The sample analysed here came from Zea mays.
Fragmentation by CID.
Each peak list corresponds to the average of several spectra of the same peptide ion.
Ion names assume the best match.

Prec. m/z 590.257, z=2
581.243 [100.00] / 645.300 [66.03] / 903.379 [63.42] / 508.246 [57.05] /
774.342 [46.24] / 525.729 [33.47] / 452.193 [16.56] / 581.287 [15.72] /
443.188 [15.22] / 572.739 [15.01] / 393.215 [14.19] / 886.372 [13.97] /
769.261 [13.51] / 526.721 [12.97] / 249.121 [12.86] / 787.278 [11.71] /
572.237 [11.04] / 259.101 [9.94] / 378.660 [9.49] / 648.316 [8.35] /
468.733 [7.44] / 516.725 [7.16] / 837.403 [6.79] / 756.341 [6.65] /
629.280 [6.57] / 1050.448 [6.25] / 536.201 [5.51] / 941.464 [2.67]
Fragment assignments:
393.215 y3 +FAR
508.246 y4 +D
645.300 y5 +H
774.342 y6 +E
903.379 y7 +E
452.193 y7++
1050.448 y8 +F
525.729 y8++
787.278 b6
756.341 y6-H2O
443.188 y7-H2O++
516.725 y8-H2O++
259.101 b2-H2O
769.261 b6-H2O
249.121 a2
581.243 prec-H2O++
Candidate: EFEEHDFAR
Confidence in the match: 0.99
Explained intensity: 81%